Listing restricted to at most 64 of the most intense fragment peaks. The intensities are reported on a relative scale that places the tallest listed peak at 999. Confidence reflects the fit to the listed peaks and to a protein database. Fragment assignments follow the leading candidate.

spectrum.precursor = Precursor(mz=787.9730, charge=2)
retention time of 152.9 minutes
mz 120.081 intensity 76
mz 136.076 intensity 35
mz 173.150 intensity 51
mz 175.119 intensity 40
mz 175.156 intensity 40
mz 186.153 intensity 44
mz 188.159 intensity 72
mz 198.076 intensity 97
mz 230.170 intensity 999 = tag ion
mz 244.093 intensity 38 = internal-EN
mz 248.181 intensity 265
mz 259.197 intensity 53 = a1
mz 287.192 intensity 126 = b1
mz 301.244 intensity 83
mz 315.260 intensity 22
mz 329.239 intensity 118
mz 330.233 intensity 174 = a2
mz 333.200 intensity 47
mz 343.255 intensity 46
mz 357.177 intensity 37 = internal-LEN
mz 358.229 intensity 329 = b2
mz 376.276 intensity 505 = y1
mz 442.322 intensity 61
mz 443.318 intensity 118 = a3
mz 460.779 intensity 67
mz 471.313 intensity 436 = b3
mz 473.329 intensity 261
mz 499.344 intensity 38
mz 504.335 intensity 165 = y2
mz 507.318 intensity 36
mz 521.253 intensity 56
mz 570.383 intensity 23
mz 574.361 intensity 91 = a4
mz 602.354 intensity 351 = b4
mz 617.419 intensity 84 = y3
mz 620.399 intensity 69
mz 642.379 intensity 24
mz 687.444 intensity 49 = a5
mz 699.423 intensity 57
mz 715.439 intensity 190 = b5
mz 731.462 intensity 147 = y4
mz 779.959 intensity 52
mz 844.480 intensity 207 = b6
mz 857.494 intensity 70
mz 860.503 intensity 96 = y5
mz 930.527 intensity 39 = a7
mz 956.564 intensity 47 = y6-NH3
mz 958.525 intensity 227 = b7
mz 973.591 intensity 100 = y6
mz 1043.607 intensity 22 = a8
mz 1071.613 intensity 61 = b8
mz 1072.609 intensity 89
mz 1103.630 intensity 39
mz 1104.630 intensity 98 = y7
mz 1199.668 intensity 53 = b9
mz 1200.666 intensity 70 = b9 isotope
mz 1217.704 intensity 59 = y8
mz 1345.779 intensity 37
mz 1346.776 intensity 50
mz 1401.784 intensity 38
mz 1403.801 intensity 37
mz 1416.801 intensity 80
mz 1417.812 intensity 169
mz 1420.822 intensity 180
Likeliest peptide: [+229.1629]-GALMLENLQK[+229.1629]
P(correct): 99%
Not ruled out: -
Mods: a TMT 6/10/11-plex tag on the N-terminus and a TMT 6/10/11-plex tag on K10
Chemical formula: C64[13C]8H125N15[15N]2O19S
Monoisotopic mass: 1573.9267 Da
Precursor error: +3.0 ppm
Intensity explained: 66%
Bond coverage: 9 of 9
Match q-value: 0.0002
Precursor neutral mass: 1573.931 Da
Stretches of unproven order: none

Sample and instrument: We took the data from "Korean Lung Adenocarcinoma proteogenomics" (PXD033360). The sample was obtained from Homo sapiens. Recorded for this sample: material: lung tissue; clinical group: never-smoker lung adenocarcinoma without EGFR or ALK alteration; extract: tryptic peptides, high-pH reversed-phase fraction, global proteome; fraction: 16. Proteins were subjected to digestion with trypsin. Peptides were fragmented with HCD and the spectra were recorded on Q Exactive.